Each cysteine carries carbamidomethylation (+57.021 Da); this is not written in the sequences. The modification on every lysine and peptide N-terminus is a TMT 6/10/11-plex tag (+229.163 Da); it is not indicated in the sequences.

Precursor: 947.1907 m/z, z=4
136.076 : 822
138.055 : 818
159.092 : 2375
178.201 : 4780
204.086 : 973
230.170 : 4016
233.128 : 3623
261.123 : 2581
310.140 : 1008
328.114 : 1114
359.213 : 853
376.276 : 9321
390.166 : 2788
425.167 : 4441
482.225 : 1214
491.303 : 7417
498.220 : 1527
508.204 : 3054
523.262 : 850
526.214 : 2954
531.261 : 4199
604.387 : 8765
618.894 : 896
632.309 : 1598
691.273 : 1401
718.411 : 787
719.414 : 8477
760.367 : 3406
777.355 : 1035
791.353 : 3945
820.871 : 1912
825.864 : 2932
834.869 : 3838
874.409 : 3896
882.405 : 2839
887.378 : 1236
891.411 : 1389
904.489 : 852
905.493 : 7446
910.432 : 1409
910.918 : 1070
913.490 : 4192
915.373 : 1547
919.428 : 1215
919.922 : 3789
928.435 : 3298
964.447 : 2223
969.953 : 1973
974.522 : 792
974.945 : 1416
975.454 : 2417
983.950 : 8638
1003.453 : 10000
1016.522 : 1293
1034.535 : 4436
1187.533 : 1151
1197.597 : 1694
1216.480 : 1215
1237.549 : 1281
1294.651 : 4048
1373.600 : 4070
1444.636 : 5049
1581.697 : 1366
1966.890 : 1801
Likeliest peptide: EGDTQNEPSGEAHSLGQPPDDTPYEWDLDK, confident, 99%
Modified residues: only the fixed ones
Molecular formula: C157[13C]8H243N39[15N]2O61
Mass error: -1.2 ppm
Organism: Mus musculus
Peak identities: 136.076 (imm. Y), 159.092 (imm. W), 230.170 (whole tag), 233.128 (internal PY-CO), 261.123 (internal PY), 310.140 (internal PPD), 328.114 (internal PDD), 359.213 (b1), 376.276 (y1), 390.166 (internal PYE), 425.167 (internal PPDD), 491.303 (y2), 526.214 (internal PPDDT), 531.261 (b3), 604.387 (y3), 632.309 (b4), 691.273 (internal PYEWD), 719.414 (y4), 760.367 (b5), 791.353 (b13^2+), 825.864 (b14-H2O^2+), 834.869 (b14^2+), 874.409 (b6), 882.405 (b15-H2O^2+), 891.411 (b15^2+), 905.493 (y5), 910.432 (y13^2+), 910.918 (b16-H2O^2+), 919.922 (b16^2+), 928.435 (y23^3+), 974.945 (b17-H2O^2+), 975.454 (a7), 983.950 (b17^2+), 1003.453 (b7), 1016.522 (y6-H2O), 1034.535 (y6), 1187.533 (b9), 1197.597 (y7), 1237.549 (b22-H2O^2+), 1294.651 (y8), 1373.600 (b11), 1444.636 (b12), 1581.697 (b13), 1966.890 (b17)

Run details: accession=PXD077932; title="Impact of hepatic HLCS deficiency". The sample derives from Mus musculus. The sample: run type: fraction series; material: liver; genotype: Hlcs floxed; time: 24 h fasted; tmt mix: eGFP-injected control and iCre-injected Hlcs liver knockout; fraction: 9. Enzyme used for proteolysis: trypsin. For these measurements the instrument was Orbitrap Fusion Lumos and fragmentation was done by HCD.